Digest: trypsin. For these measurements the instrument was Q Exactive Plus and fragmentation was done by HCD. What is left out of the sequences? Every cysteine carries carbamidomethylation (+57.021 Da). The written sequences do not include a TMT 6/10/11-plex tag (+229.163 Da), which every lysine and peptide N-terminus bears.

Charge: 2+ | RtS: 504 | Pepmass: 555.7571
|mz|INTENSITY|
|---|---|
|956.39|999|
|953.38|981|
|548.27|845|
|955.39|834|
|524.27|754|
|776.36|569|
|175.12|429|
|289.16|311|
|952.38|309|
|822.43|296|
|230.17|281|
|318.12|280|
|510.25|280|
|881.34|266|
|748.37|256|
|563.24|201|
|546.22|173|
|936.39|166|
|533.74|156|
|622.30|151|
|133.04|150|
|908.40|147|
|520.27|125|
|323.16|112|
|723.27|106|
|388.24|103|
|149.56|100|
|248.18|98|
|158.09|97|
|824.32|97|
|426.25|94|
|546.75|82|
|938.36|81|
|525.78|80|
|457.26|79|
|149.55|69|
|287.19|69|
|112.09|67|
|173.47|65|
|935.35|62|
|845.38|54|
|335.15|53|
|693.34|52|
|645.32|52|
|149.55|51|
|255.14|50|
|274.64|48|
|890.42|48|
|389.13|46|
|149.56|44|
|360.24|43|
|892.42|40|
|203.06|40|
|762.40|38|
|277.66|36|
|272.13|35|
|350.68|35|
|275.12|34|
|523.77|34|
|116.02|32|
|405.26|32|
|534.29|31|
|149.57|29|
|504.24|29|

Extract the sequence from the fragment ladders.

Neutral mass 1109.500 Da (precursor m/z 555.7571, 2+).

y ladder (C-terminus first), start = water + proton (19.018):
y1 175.12: +156.10 = R
y2 335.15: +160.03 = C(+57.02)
y4 563.24: +228.09 = a gap consistent with M + P, or N + N
y5 723.27: +160.03 = C(+57.02)
y6 824.32: +101.05 = T
Last y ion to MH+: 286.19 = G with the terminal +229.16

b series read N-terminus first; origin at a proton (1.007):
b1 287.19: +286.18 = G with the terminal +229.16
b2 388.24: +101.05 = T
b3 548.27: +160.03 = C(+57.02)
b4 645.32: +97.05 = P
b5 776.36: +131.04 = M
b6 936.39: +160.03 = C(+57.02)
(MH+ - H2O) less the final b ion: 156.11 = R

This spectrum was matched to GTCPMCR, which has a computed mass of 1109.498 Da.

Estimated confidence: 0.99
Marked peaks:
548.27,b3
776.36,b5
175.12,y1
230.17,cleaved tag
318.12,y2-NH3
748.37,a5
563.24,y4
546.22,y4-NH3
936.39,b6
133.04,imm(C(cam))
908.40,a6
520.27,a3
723.27,y5
388.24,b2
158.09,y1-NH3
824.32,y6
546.75,prec-H2O²⁺
287.19,b1
112.09,imm(R-NH3)
335.15,y2
645.32,b4
389.13,int CPM
360.24,a2